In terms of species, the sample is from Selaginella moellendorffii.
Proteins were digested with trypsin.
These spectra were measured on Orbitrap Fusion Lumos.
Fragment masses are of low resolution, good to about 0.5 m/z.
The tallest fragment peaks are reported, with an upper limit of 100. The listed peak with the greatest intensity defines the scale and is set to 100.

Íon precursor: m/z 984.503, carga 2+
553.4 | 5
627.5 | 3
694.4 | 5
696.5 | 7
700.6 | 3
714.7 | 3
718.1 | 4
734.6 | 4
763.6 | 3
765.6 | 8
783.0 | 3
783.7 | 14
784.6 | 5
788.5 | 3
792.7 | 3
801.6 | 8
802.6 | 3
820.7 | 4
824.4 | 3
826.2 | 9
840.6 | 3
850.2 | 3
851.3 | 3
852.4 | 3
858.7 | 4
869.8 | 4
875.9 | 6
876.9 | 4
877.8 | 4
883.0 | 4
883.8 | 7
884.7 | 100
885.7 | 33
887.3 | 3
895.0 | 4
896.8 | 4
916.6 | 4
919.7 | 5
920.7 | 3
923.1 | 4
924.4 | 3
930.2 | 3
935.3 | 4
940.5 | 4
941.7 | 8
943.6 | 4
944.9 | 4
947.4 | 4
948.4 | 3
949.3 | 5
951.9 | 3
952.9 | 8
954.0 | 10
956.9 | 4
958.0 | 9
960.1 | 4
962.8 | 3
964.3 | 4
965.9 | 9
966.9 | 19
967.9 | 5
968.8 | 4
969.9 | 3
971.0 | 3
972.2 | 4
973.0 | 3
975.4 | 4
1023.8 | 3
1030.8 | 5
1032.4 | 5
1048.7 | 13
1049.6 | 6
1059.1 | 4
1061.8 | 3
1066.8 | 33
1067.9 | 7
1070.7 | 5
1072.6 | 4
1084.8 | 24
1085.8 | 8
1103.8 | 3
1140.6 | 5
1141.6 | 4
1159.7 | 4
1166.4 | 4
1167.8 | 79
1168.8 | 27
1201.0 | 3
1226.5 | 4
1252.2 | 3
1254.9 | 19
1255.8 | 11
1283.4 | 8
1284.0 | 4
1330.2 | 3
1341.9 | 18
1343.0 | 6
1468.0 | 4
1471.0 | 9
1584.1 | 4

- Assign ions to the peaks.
  y5	553.4
y6 +F	700.6
y8 +PS	884.7
y10 +SV	1070.7
y11 +P	1167.8
y12 +S	1254.9
y13 +S	1341.9
y14 +E	1471.0
b6	627.5
b7 +S	714.7
b8 +S	801.6
b11 +PSV	1084.8
b8-H2O	783.7
b11-H2O	1066.8
b8-H2O 13C	784.6
b8 13C	802.6
y8 13C	885.7
b11-H2O 13C	1067.9
b11 13C	1085.8
y11 13C	1168.8
y12 13C	1255.8
y13 13C	1343.0

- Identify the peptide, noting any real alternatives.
  LASILESSPSVPSFSAM(+15.99)TK 99%

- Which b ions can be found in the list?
  b6, b7, b8 and b11.

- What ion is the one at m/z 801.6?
  Ion: b8. m/z: 801.6. Corresponds to the first 8 residues (LASILESS), charge 1+.